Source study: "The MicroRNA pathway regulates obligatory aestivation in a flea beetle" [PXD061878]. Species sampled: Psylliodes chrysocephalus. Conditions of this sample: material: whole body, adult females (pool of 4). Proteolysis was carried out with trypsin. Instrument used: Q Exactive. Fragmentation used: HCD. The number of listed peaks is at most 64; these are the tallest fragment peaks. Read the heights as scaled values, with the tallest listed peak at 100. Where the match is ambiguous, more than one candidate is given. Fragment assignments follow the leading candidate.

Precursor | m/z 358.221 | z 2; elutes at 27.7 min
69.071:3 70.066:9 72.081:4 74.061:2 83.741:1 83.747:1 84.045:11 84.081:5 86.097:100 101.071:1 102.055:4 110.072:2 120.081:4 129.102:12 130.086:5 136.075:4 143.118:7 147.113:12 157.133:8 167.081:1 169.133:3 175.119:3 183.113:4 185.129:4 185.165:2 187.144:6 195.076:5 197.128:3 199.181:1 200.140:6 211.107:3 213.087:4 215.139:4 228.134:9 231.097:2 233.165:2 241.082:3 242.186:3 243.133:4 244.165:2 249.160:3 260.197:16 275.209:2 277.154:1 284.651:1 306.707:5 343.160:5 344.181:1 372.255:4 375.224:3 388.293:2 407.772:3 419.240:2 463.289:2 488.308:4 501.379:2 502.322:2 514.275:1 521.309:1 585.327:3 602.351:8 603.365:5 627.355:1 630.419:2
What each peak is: y1 +K at 147.113, y2 +I at 260.197, y4 +VE at 488.308, b3 +AVG at 228.134, y1-H2O at 129.102, y1-NH3 at 130.086, y2-H2O at 242.186, a2 at 143.118, a3 at 200.140, internal EI-CO at 215.139, internal EI at 243.133, Imm-V at 72.081, Imm-E-H2O at 84.045, Imm-K-NH3 at 84.081, Imm-L/I at 86.097, Imm-E at 102.055
Putative IDs:
#1 AVGVEIK - 0.55
Observed mass: 714.427 Da